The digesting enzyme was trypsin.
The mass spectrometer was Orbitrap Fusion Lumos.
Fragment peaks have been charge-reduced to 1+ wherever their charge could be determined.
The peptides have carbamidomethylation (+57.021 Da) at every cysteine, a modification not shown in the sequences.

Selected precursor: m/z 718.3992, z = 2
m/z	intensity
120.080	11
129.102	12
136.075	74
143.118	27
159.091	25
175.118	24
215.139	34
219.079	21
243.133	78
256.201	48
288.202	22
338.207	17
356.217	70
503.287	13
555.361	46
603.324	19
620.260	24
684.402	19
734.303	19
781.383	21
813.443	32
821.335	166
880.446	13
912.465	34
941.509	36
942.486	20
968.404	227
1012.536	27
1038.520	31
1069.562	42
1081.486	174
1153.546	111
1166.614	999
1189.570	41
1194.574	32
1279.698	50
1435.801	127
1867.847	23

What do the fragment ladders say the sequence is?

For precursor m/z 718.3992 and charge 2+: neutral mass 1434.784 Da.

y ions: C-terminus first, starting mass water plus a proton (19.018):
y1 175.118: +156.100 = R
y2 288.202: +113.084 = L/I
y? 555.361: +267.159 = an unassigned stretch
y? 684.402: +129.041 = E
y? 813.443: +129.041 = E
y? 941.509: +128.066 = Q
y? 1012.536: +71.027 = A
y? 1069.562: +57.026 = G
y? 1166.614: +97.052 = P
y? 1279.698: +113.084 = L/I
Mass difference, last y ion to MH+: 156.09 = tentatively R, or G + V, order unknown

Together the steps give <156.09>LPGAQEE<267.159>LR, with each open stretch written as its mass. Read L as L or I.

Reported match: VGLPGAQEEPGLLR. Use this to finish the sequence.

The gap of 156.09 is VG, calculated 156.090.
The gap of 267.159 is PGL, calculated 267.158.
Total: 1434.783 Da calculated, 1434.784 Da from the precursor.

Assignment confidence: 99%
Assignments:
y1: 175.118
y2: 288.202
y5: 555.361
y6: 684.402
y7: 813.443
y8: 941.509
y9: 1012.536
y10: 1069.562
y11: 1166.614
y12: 1279.698
a2: 129.102